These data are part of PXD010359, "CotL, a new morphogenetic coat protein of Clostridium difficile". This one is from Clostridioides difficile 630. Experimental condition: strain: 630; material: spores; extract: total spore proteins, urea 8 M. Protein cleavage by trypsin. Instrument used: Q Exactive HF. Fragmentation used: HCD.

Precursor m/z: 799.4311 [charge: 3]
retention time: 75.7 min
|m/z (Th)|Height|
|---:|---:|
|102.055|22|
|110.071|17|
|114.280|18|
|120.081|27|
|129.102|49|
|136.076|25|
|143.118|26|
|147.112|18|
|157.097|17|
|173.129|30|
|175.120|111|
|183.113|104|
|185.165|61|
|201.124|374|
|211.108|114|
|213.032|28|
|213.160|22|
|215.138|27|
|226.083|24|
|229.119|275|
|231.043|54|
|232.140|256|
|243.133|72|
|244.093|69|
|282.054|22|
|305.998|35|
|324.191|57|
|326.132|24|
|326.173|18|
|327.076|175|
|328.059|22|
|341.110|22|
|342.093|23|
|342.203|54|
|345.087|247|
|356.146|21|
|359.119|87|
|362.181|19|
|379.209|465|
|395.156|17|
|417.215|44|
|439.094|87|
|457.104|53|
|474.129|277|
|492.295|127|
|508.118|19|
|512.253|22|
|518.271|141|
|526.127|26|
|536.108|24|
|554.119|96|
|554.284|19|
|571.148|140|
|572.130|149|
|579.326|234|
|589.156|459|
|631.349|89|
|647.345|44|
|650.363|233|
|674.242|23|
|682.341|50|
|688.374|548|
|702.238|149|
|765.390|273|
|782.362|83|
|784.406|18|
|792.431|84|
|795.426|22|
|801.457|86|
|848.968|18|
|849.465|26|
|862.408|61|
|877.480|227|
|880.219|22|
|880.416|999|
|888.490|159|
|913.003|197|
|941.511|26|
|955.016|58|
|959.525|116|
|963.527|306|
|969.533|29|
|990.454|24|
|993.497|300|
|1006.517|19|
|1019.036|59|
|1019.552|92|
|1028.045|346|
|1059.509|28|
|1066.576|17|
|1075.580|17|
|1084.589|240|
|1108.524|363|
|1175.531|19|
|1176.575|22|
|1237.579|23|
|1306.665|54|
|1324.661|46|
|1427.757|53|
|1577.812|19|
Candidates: {"EVIETAGIRPEEIASIGITNQR": "almost certain, 99%"}
Molecular formula: C102H174N30O36
Intensity explained: 38%
Bonds covered: 18 of 21
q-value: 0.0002
From protein: Glycerol kinase (glpK2, Q18BQ0)
Location: 62-83
Taxon: Clostridioides difficile
Neutral mass: 2395.271 Da
Order not shown by the fragments: E1-V2, N20-Q21
Annotated peaks: a1 (102.055); y1 (175.120); a2 (201.124); b2-H2O (211.108); b2 (229.119); b3-H2O (324.191); b3 (342.203); internal-PEE (356.146); y3 (417.215); y4 (518.271); b5-H2O (554.284); y5 (631.349); b7-H2O (682.341); y6 (688.374); y14^2 (792.431); b8-H2O (795.426); y7 (801.457); y15^2 (848.968); y15^2 iso1 (849.465); y16^2 (877.480); y8 (888.490); y17^2 (913.003); y9-H2O (941.511); y18-NH3^2 (955.016); y9 (959.525); y18^2 (963.527); b9 (969.533); y19-H2O^2 (1019.036); y19^2 (1028.045); b10 (1066.576); y20-H2O^2 (1075.580); y20^2 (1084.589); b12-H2O (1306.665); b12 (1324.661); y13 (1427.757); b15-H2O (1577.812)
Likely interfering peptide: C(cam)SNEDIDDASIFGR [z=2] - y2 (232.140); y3 (379.209); y4 (492.295); y5 (579.326); y6 (650.363); y7 (765.390); y8 (880.416); y9 (993.497); y10 (1108.524)